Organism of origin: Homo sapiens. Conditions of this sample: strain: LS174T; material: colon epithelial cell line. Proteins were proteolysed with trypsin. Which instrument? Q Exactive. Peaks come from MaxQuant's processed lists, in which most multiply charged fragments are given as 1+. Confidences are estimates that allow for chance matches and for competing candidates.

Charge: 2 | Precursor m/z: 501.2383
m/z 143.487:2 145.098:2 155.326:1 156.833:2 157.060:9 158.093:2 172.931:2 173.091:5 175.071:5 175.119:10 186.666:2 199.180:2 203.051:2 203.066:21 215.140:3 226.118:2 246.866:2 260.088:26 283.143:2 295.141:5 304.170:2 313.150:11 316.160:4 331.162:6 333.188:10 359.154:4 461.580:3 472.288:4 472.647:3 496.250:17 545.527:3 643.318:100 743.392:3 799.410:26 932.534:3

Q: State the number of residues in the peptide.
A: The peptide is 9 residues long.

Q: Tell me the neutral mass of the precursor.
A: By the relation M = (m/z − 1.00728) × 2, M is 1000.462 Da.

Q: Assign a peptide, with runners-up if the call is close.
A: SDGVFYTGR
Estimated confidence: 0.99

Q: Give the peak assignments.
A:
158.093,y1-17
175.071,a2
175.119,y1
203.066,b2
260.088,b3
316.160,y3-17
331.162,a4
333.188,y3
359.154,b4
496.250,y4
643.318,y5
799.410,y7

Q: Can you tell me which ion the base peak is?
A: The ion y5 accounts for m/z 643.318: the last 5 residues (FYTGR), charge 1+.

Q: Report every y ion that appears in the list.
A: y1, y3, y4, y5 and y7.

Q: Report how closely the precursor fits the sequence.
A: m/z calculated: 501.2380. Resulting error: +0.6 ppm.

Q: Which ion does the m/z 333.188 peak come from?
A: At m/z 333.188: y3, corresponding to the last 3 residues (TGR), charge 1+.